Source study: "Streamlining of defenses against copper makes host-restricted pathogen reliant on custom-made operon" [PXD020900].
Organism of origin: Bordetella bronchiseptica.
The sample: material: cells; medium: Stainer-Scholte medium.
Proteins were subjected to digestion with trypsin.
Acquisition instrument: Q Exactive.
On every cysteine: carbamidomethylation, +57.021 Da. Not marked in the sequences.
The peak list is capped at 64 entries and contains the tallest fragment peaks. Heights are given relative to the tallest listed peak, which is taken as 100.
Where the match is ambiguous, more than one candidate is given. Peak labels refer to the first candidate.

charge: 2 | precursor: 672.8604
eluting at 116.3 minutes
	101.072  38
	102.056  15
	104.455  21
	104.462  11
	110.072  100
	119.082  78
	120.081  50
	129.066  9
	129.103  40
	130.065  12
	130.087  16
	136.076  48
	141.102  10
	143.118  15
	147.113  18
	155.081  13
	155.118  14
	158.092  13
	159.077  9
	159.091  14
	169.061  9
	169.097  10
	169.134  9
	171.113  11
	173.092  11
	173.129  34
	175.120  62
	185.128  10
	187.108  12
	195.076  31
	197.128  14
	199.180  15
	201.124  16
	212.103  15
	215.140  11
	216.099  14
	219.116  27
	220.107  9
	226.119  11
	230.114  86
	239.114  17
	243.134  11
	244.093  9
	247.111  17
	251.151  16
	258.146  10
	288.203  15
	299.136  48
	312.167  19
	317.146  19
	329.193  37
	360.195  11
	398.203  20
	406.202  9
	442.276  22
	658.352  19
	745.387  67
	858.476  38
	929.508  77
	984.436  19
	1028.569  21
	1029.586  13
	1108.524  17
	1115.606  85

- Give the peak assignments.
  y(1) at 175.120; y(3) at 329.193; y(4) at 442.276; y(6) at 658.352; y(7) at 745.387; y(8) at 858.476; y(9) at 929.508; y(10) at 1028.569; y(11) at 1115.606; b(2) at 230.114; b(3) at 317.146; y(1)-NH3 at 158.092; y(3)-NH3 at 312.167; b(2)-H2O at 212.103; b(3)-H2O at 299.136; b(4)-H2O at 398.203; int VA-CO at 143.118; int PG at 155.081; int SV-H2O at 169.097; int VA at 171.113; int LS-CO at 173.129; int AL at 185.128; int SV at 187.108; int LS at 201.124; int EL-CO at 215.140; int QS at 216.099; int EL at 243.134; int SVA at 258.146; imm(Q) at 101.072; imm(E) at 102.056

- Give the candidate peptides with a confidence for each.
  1. TQSVALSSELPGR [0.99]